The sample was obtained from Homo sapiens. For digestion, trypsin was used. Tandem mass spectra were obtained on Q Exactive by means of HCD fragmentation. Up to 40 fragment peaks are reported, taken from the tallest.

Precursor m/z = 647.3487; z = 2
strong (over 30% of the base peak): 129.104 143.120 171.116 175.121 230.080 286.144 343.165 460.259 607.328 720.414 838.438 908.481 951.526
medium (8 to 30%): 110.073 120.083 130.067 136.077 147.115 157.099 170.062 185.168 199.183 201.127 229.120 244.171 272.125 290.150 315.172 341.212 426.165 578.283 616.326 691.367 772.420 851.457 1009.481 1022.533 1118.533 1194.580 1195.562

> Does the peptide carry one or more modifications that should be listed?
No modification to report.

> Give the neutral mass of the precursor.
By the relation M = (m/z − 1.00728) × 2, M is 1292.683 Da.

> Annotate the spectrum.
147.115	y1
578.283	y5
691.367	y6
838.438	y7
951.526	y8
230.080	b2
343.165	b3
129.104	y1-18
315.172	a3
120.083	imm. F

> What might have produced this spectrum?
DNIIFLSDQTK
Assignment confidence: very high